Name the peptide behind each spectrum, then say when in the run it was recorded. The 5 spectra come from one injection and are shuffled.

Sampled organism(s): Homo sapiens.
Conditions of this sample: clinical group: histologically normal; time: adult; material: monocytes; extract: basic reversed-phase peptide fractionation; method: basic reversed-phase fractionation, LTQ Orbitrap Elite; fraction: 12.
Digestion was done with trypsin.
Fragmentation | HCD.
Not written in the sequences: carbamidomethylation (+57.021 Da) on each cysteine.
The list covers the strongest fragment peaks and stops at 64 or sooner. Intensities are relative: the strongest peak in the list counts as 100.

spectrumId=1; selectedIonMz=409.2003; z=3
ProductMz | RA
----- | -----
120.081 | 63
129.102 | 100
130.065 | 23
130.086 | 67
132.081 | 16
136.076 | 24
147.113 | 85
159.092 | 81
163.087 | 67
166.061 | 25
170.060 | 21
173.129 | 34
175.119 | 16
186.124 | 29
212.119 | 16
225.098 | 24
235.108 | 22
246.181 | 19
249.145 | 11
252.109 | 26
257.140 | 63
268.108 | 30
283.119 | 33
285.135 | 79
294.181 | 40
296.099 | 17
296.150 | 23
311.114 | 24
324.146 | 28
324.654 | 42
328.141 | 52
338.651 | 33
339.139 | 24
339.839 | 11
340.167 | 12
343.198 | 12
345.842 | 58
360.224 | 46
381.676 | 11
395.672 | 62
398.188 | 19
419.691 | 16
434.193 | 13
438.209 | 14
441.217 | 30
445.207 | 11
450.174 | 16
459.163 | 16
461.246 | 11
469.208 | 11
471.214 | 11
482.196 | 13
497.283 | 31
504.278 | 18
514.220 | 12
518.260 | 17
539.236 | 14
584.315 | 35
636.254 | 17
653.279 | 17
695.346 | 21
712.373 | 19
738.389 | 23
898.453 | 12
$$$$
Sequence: [Carbamyl]-FHWQSHNVK (99%)
Fragment assignments: 120.081 = immonium F | 129.102 = y1-H2O | 130.086 = y1-NH3 | 147.113 = y1 | 159.092 = immonium W | 163.087 = a1 | 246.181 = y2 | 249.145 = y4++ | 328.141 = b2 | 339.139 = internal SHN | 343.198 = y3-NH3 | 345.842 = y8+++ | 360.224 = y3 | 438.209 = internal SHNV | 441.217 = y7-NH3++ | 482.196 = b7-NH3++ | 497.283 = y4 | 514.220 = b3 | 518.260 = y8++ | 539.236 = internal HWQS | 584.315 = y5 | 695.346 = y6-NH3 | 712.373 = y6 | 898.453 = y7
Retention time: 25.8 min

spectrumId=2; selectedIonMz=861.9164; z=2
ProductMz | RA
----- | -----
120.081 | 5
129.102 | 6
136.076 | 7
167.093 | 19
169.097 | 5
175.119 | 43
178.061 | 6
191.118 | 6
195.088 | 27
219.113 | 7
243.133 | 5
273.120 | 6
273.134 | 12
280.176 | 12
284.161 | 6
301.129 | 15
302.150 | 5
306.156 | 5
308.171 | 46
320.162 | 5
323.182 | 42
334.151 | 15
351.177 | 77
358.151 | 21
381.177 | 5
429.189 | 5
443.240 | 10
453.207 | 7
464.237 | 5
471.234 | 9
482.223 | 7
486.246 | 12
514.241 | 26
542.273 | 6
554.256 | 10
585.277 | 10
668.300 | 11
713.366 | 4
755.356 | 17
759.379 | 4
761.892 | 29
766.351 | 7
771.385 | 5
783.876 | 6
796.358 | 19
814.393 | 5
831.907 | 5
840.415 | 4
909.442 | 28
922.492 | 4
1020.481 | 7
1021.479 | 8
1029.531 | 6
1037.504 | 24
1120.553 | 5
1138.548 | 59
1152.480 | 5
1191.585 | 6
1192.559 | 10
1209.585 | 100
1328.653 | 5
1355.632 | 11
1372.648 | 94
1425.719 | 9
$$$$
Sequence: [Carbamyl]-LGHYATQLQNTYDR (99%)
Fragment assignments: 129.102 = a1 | 136.076 = immonium Y | 167.093 = internal GH-CO | 175.119 = y1 | 195.088 = internal GH | 273.120 = y2-NH3 | 273.134 = internal HY-CO | 301.129 = internal HY | 323.182 = a3 | 351.177 = b3 | 358.151 = internal GHY | 429.189 = internal GHYA | 453.207 = y3 | 464.237 = b8++ | 486.246 = a4 | 514.241 = b4 | 554.256 = y4 | 585.277 = b5 | 668.300 = y5 | 755.356 = y12++ | 766.351 = b13-NH3++ | 796.358 = y6 | 909.442 = y7 | 1020.481 = y8-NH3 | 1021.479 = y8-NH3 isotope | 1037.504 = y8 | 1138.548 = y9 | 1191.585 = y10-H2O | 1192.559 = y10-NH3 | 1209.585 = y10 | 1355.632 = y11-NH3 | 1372.648 = y11
Retention time: 51.8 min

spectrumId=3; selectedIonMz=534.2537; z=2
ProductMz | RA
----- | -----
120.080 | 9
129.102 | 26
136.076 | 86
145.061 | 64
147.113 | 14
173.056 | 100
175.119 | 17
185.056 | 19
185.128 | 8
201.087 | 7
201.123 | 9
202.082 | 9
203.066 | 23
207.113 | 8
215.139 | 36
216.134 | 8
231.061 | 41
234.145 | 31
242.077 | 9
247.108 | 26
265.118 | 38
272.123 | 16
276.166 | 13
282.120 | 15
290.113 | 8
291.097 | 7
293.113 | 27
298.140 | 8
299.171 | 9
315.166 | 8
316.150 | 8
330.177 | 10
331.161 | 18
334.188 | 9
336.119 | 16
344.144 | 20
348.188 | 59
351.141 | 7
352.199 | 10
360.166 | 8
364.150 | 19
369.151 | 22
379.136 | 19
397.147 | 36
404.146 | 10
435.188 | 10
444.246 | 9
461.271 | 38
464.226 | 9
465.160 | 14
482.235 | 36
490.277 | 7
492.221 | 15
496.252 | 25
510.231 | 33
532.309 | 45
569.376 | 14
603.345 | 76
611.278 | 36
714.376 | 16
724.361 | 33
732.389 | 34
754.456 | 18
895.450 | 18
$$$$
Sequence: [Carbamyl]-EYEAALNSK (99%)
Fragment assignments: 129.102 = y1-H2O | 136.076 = immonium Y | 145.061 = a1 | 147.113 = y1 | 173.056 = b1 | 185.128 = internal AL | 201.087 = internal EA | 202.082 = internal NS | 216.134 = y2-H2O | 234.145 = y2 | 265.118 = internal YE-CO | 272.123 = internal EAA | 293.113 = internal YE | 299.171 = internal ALN | 315.166 = internal LNS | 330.177 = y3-H2O | 331.161 = y3-NH3 | 336.119 = b2 | 348.188 = y3 | 364.150 = internal YEA | 435.188 = internal YEAA | 444.246 = y4-NH3 | 461.271 = y4 | 465.160 = b3 | 532.309 = y5 | 603.345 = y6 | 714.376 = y7-H2O | 732.389 = y7 | 895.450 = y8
Retention time: 33.5 min

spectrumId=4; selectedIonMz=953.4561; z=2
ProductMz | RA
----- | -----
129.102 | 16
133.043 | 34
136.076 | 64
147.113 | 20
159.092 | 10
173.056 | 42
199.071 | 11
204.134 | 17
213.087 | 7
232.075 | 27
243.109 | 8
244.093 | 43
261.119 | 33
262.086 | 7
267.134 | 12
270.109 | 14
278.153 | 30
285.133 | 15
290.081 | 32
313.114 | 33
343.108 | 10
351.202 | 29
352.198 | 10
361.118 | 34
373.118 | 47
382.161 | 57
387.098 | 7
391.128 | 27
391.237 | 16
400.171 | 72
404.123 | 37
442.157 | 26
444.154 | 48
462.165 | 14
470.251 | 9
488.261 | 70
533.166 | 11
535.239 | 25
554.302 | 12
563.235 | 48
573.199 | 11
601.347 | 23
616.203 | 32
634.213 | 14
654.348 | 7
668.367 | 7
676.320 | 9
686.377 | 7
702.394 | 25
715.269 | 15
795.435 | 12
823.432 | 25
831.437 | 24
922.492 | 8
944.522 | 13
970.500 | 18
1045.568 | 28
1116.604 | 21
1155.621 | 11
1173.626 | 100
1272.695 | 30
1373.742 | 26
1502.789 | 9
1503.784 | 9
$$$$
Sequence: [Carbamyl]-EACETVGATLETLHFGK (99%)
Fragment assignments: 129.102 = y1-H2O | 133.043 = immonium C(cam) | 147.113 = y1 | 173.056 = b1 | 204.134 = y2 | 232.075 = internal AC | 244.093 = b2 | 262.086 = internal CE-CO | 285.133 = internal HF | 290.081 = internal CE | 343.108 = internal ACE-H2O | 351.202 = y3 | 352.198 = internal TLH | 361.118 = internal ACE | 373.118 = internal CET-H2O | 391.128 = internal CET | 404.123 = b3 | 462.165 = internal ACET | 470.251 = y4-H2O | 488.261 = y4 | 533.166 = b4 | 601.347 = y5 | 616.203 = b5-H2O | 634.213 = b5 | 702.394 = y6 | 715.269 = b6-H2O | 831.437 = y7 | 944.522 = y8 | 1045.568 = y9 | 1116.604 = y10 | 1155.621 = y11-H2O | 1173.626 = y11 | 1272.695 = y12 | 1373.742 = y13 | 1502.789 = y14 | 1503.784 = y14 isotope
Retention time: 64.7 min

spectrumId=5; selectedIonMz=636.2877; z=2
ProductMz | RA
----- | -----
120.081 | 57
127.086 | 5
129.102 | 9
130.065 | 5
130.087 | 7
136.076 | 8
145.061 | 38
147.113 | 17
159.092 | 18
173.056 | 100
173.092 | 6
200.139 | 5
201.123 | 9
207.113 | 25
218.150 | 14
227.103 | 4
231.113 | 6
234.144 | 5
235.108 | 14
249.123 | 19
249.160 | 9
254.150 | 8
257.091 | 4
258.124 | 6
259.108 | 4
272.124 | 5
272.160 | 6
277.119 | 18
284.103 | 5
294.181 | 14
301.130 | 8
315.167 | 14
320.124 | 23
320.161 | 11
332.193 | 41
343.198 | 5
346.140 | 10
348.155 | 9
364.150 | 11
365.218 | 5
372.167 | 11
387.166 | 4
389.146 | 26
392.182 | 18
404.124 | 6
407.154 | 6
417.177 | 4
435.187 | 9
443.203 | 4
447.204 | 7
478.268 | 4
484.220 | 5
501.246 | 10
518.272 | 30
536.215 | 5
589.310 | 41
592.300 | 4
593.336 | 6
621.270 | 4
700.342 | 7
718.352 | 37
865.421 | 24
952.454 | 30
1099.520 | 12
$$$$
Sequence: [Carbamyl]-EFSFEAWNAK (99%)
Fragment assignments: 120.081 = immonium F | 129.102 = y1-H2O | 130.087 = y1-NH3 | 145.061 = a1 | 147.113 = y1 | 159.092 = immonium W | 173.056 = b1 | 200.139 = y2-H2O | 201.123 = y2-NH3 | 207.113 = internal FS-CO | 218.150 = y2 | 235.108 = internal FS | 249.123 = internal FE-CO | 258.124 = internal AW | 259.108 = internal FE-H2O | 277.119 = internal FE | 301.130 = internal WN | 315.167 = y3-NH3 | 320.124 = b2 | 332.193 = y3 | 346.140 = internal SFE-H2O | 348.155 = internal FEA | 364.150 = internal SFE | 372.167 = internal AWN | 387.166 = internal EAW | 389.146 = b3-H2O | 407.154 = b3 | 435.187 = internal SFEA | 443.203 = internal AWNA | 501.246 = y4-NH3 | 518.272 = y4 | 536.215 = b4-H2O | 589.310 = y5 | 700.342 = y6-H2O | 718.352 = y6 | 865.421 = y7 | 952.454 = y8 | 1099.520 = y9
Retention time: 63.2 min